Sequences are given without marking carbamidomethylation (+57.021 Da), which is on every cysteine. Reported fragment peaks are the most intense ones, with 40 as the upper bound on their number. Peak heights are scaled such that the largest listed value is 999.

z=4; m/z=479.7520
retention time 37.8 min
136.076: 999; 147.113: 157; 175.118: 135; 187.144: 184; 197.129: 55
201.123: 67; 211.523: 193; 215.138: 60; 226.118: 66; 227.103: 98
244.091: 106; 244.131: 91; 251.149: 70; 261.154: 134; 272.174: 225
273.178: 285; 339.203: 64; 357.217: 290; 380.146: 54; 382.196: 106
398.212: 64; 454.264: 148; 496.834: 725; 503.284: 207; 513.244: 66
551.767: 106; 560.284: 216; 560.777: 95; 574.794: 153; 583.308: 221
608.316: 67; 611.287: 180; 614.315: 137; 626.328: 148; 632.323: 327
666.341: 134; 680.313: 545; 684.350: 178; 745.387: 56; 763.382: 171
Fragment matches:
b3: 357.217
b5: 583.308
y9++: 560.284
b6: 684.350
y6: 763.382
y1: 147.113
b4: 454.264
y5: 626.328
b6-H2O: 666.341
y2: 261.154
y9-NH3++: 551.767
y6++: 382.196
b2-NH3: 227.103
b2: 244.131
y5-H2O: 608.316
b2-H2O: 226.118
y4: 513.244
y3: 398.212
b3-H2O: 339.203
y6-H2O: 745.387
Peptide matches: {"KDLPETLNELHLDHNK": "near certain"}
Mods: none
Monoisotopic mass: 1914.9799 Da
Precursor error: -0.5 ppm
Share of listed intensity explained: 35%
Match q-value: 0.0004
Protein match: Biglycan (BGN, P21810)
Stretches of unproven order: K1-D2, N8-L10

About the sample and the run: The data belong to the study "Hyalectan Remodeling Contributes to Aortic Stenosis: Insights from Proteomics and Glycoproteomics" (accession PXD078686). Origin (species): Homo sapiens. Sample conditions: material: aortic valve leaflet; extract: 4 M guanidine hydrochloride extract (core matrisome), deglycosylated. The protease used was trypsin. Instrument: Q Exactive HF, HCD.